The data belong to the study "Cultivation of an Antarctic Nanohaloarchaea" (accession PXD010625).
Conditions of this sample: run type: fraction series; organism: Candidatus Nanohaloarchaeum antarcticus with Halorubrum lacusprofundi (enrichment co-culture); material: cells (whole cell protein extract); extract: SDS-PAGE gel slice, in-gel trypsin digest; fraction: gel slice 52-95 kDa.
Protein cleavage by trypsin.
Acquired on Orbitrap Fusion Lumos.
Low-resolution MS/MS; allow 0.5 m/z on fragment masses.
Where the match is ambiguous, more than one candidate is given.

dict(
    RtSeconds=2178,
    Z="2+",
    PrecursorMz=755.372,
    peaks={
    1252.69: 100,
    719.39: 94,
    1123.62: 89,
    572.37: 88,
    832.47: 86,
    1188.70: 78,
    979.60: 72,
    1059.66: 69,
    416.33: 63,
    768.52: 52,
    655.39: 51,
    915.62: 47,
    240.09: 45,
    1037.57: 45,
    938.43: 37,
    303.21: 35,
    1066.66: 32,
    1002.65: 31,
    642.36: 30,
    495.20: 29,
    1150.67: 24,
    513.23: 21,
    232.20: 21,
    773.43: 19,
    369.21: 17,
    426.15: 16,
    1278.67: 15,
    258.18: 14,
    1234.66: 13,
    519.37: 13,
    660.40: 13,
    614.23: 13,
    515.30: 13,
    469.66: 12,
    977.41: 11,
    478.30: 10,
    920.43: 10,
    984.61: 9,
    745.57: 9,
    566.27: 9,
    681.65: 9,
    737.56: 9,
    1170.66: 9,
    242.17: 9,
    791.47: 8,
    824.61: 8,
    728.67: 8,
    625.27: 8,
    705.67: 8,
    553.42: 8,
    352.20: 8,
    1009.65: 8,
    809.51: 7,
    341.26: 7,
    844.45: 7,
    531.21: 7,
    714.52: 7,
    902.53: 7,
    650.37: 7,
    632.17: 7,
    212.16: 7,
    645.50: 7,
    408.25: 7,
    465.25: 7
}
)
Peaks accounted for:
y2 232.20
b2-H2O 240.09
b2 258.18
y3 303.21
b3-H2O 369.21
y4 416.33
b4-H2O 426.15
b5-H2O 513.23
y5 515.30
b5 531.21
y11-H2O²⁺ 553.42
y6 572.37
a6 650.37
b6-H2O 660.40
y7 719.39
b7-H2O 773.43
b7 791.47
y8 832.47
b8-H2O 920.43
b8 938.43
b9-H2O 977.41
y9 979.60
y10 1066.66
y11 1123.62
y12-H2O 1234.66
y12 1252.69
b12 1278.67
Shortlist:
- EQEGSFLM(+15.99)GVLAGR (secure)
PTMs: oxidation on M8
Elemental formula: C64H104N18O22S
Theoretical neutral mass: 1508.7293 Da
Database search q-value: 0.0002
Stretches of unproven order: E1-Q2, G13-R14